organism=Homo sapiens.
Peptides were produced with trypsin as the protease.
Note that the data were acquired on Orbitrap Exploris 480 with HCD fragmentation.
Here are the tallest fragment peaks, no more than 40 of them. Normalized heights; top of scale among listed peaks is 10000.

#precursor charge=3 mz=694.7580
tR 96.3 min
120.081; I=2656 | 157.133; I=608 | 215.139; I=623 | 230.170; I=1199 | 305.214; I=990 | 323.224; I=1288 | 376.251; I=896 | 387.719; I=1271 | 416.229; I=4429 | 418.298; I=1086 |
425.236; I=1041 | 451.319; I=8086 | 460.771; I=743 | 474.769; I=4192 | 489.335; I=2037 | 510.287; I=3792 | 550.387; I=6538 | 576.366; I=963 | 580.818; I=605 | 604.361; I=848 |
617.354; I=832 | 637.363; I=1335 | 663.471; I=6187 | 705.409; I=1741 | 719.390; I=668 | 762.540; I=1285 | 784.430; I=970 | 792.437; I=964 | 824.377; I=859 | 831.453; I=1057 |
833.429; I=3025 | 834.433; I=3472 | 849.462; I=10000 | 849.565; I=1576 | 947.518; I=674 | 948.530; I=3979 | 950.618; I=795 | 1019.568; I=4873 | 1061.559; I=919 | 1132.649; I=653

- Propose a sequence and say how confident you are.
  [TMTpro]-AISESGVALTSVLVK[TMTpro]
Chance of being right: 99%

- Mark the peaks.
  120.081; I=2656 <n/a> | 157.133; I=608 <n/a> | 215.139; I=623 <int. LT> | 230.170; I=1199 <n/a> | 305.214; I=990 <whole tag> | 323.224; I=1288 <n/a> | 376.251; I=896 <b(1)> | 387.719; I=1271 <n/a> | 416.229; I=4429 <n/a> | 418.298; I=1086 <n/a> |
425.236; I=1041 <n/a> | 451.319; I=8086 <y(1)> | 460.771; I=743 <n/a> | 474.769; I=4192 <n/a> | 489.335; I=2037 <b(2)> | 510.287; I=3792 <n/a> | 550.387; I=6538 <y(2)> | 576.366; I=963 <b(3)> | 580.818; I=605 <n/a> | 604.361; I=848 <n/a> |
617.354; I=832 <n/a> | 637.363; I=1335 <n/a> | 663.471; I=6187 <y(3)> | 705.409; I=1741 <b(4)> | 719.390; I=668 <n/a> | 762.540; I=1285 <y(4)> | 784.430; I=970 <n/a> | 792.437; I=964 <b(5)> | 824.377; I=859 <n/a> | 831.453; I=1057 <b(6)-H2O> |
833.429; I=3025 <n/a> | 834.433; I=3472 <n/a> | 849.462; I=10000 <b(6)> | 849.565; I=1576 <y(5)> | 947.518; I=674 <n/a> | 948.530; I=3979 <b(7)> | 950.618; I=795 <y(6)> | 1019.568; I=4873 <b(8)> | 1061.559; I=919 <n/a> | 1132.649; I=653 <b(9)>

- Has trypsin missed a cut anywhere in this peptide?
  It has none.

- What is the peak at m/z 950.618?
  m/z 950.618 corresponds to y(6), i.e. the last 6 residues (TSVLVK), charge 1+.

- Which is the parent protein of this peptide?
  Liver carboxylesterase 1 (CES1, P23141), residues 243 to 257 (shared; other genes: 1).